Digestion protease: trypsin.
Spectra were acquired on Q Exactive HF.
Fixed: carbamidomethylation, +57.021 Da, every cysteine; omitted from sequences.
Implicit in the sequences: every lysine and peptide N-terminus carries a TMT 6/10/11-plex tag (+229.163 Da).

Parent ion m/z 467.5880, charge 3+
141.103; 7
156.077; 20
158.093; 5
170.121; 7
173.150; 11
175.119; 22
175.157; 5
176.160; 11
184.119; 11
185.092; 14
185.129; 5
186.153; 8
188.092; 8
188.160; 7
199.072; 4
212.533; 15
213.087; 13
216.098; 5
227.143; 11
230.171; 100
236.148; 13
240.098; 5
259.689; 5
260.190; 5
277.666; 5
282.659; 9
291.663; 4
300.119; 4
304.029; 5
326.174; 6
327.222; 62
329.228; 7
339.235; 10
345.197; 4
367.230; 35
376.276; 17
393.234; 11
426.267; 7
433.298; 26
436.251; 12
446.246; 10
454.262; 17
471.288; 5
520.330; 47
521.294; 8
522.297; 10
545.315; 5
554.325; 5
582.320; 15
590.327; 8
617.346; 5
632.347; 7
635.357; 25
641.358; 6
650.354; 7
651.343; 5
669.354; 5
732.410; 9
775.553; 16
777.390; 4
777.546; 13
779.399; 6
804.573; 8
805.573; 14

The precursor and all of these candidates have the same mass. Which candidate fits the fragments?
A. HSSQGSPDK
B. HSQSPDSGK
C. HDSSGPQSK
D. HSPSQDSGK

B

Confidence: 99%
Peaks accounted for:
ion	m/z
b1 2+	184.119
whole tag	230.171
b3-H2O 2+	282.659
b3 2+	291.663
internal SPD	300.119
b4-H2O 2+	326.174
a1	339.235
b1	367.230
y1	376.276
a2	426.267
y2	433.298
b2-H2O	436.251
b2	454.262
y3	520.330
a3	554.325
b3	582.320
y4-H2O	617.346
y4	635.357
a4	641.358
b4-H2O	651.343
b4	669.354
y5	732.410